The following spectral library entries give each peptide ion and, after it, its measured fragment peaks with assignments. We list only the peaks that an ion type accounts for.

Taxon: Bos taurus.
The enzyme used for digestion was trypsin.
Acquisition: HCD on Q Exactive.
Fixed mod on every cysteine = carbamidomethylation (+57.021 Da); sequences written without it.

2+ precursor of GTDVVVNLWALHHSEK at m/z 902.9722
147.113	26	y1
228.136	12	internal NL
256.094	14	b3-H2O
258.145	22	y2-H2O
274.105	38	b3
345.177	43	y3-H2O
363.187	15	y3
373.172	78	b4
444.248	31	a5
454.229	13	b5-H2O
472.242	42	b5
500.248	32	y4
553.292	20	b6-H2O
637.309	49	y5
750.385	18	y6
781.413	20	b8-NH3
821.432	40	y7
894.469	36	prec-NH3^2
1007.510	68	y8
1120.586	38	y9
1217.598	18	y10-NH3
1234.640	81	y10
1305.713	18	b12
1316.688	22	y11-NH3
1333.707	100	y11
1432.774	36	y12
Chance of being right: 0.99